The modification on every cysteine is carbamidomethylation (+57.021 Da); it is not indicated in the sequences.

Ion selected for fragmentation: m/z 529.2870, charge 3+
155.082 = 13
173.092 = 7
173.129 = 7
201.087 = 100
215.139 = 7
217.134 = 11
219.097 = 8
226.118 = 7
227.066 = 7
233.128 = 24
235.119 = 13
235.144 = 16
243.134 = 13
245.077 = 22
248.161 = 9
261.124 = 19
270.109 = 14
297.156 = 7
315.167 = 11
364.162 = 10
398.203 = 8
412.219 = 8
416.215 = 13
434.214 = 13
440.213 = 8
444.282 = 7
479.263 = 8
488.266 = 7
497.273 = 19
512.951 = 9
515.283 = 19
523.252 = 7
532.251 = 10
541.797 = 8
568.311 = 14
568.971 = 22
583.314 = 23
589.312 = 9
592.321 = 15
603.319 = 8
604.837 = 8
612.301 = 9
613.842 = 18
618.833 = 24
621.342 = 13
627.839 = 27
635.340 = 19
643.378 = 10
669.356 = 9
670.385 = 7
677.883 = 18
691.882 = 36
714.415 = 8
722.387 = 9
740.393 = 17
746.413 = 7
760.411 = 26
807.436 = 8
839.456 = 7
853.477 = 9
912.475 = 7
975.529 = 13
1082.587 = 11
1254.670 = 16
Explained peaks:
m/z 155.082: int. GP
m/z 173.092: int. TA
m/z 201.087: y2-18
m/z 215.139: int. LT
m/z 219.097: y2
m/z 243.134: int. LE
m/z 270.109: int. GPD
m/z 297.156: b3-18
m/z 315.167: b3
m/z 398.203: b4-18
m/z 416.215: b4
m/z 497.273: b5-18
m/z 515.283: b5
m/z 541.797: b11(2+)
m/z 583.314: b12-18(2+)
m/z 592.321: b12(2+)
m/z 618.833: b13-18(2+)
m/z 627.839: b13(2+)
m/z 643.378: b6
m/z 691.882: y14-17(2+)
m/z 740.393: b15-17(2+)
m/z 912.475: b9
m/z 1082.587: b11
m/z 1254.670: b13
Ranked matches:
* ADKTVKGPDGLTALEA (99%)
Modifications: none | Formula: C68H116N18O25 | Calculated mass: 1584.8359 Da | Matched intensity: 48% | Bond coverage: 9 of 15 | Source protein: Myotrophin (Mtpn, P62774) | Location: 92-107 | Precursor neutral mass: 1584.839 Da | Residues whose order the peaks leave open: A1-K3, G7-D9, G10-L11, E15-A16

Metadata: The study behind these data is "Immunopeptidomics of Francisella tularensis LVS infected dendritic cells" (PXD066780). Protease treatment was omitted before the peptides were measured. Instrument for these spectra: Q Exactive.